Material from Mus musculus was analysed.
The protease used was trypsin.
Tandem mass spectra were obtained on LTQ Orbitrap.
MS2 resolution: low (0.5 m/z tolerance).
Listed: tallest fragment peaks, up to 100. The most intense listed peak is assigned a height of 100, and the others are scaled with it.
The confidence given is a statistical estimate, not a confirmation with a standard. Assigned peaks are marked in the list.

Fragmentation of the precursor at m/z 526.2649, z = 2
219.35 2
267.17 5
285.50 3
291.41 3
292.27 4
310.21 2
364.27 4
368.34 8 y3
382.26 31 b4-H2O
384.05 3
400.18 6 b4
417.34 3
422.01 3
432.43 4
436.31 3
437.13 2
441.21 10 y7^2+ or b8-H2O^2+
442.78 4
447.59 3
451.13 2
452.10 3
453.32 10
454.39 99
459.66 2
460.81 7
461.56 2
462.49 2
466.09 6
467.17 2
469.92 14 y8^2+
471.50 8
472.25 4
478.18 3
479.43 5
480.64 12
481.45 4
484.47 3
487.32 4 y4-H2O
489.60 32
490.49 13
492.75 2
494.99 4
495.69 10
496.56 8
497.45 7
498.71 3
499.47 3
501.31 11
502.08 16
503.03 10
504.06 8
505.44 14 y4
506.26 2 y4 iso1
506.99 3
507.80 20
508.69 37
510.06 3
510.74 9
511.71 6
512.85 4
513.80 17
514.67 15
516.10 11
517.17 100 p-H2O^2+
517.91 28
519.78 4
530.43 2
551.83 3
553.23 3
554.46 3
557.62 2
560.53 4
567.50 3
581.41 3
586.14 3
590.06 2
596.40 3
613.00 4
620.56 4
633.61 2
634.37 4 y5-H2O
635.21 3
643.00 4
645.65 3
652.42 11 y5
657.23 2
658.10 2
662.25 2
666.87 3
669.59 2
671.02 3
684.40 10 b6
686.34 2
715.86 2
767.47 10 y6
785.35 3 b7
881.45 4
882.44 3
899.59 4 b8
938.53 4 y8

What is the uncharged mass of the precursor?
The calculation (m/z − 1.00728) × 2 returns 1050.515 Da.

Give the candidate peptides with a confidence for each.
LGNDFHTNK(+6)
Confidence: confident
Next best: none